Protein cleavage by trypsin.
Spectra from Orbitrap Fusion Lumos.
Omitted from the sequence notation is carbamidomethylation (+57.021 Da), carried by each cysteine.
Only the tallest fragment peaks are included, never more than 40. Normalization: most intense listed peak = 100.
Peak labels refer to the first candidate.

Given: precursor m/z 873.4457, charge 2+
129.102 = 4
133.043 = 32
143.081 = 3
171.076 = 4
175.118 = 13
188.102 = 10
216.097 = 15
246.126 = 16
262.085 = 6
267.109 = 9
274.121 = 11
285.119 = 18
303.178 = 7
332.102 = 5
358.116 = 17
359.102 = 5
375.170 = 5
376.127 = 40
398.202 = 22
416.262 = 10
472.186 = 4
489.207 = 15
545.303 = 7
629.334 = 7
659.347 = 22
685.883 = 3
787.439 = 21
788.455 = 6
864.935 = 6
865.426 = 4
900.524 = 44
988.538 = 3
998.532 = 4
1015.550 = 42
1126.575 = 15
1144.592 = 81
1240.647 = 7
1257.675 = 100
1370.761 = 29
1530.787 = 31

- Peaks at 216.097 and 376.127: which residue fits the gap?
  The residue mass of cysteine (C) with carbamidomethylation is 160.031, which matches the gap of 160.030.

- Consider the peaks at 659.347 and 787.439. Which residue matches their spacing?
  Observed 128.092, residue mass 128.095, matched to lysine (K).

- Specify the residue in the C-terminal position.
  It is arginine (R).

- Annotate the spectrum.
  imm(C(cam)) = 133.043, y_1 = 175.118, a_2 = 188.102, b_2 = 216.097, internal-CI-CO = 246.126, internal-TC = 262.085, internal-CI = 274.121, y_2 = 303.178, b_3-H2O = 358.116, b_3-NH3 = 359.102, internal-TCI = 375.170, b_3 = 376.127, y_3 = 416.262, b_4-NH3 = 472.186, b_4 = 489.207, y_4 = 545.303, y_5 = 659.347, y_11^2+ = 685.883, y_6 = 787.439, parent-NH3^2+ = 864.935, y_7 = 900.524, y_8-NH3 = 998.532, y_8 = 1015.550, y_9-H2O = 1126.575, y_9 = 1144.592, y_10-NH3 = 1240.647, y_10 = 1257.675, y_11 = 1370.761, y_12 = 1530.787

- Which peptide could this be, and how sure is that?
  NTCIIEDLKNELQR
Confidence: very strong, 99%

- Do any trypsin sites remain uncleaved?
  Yes, 1; the enzyme did not cut after K9.

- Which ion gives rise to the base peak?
  The peak at m/z 1257.675 comes from y_10, that is, the last 10 residues (IEDLKNELQR), charge 1+.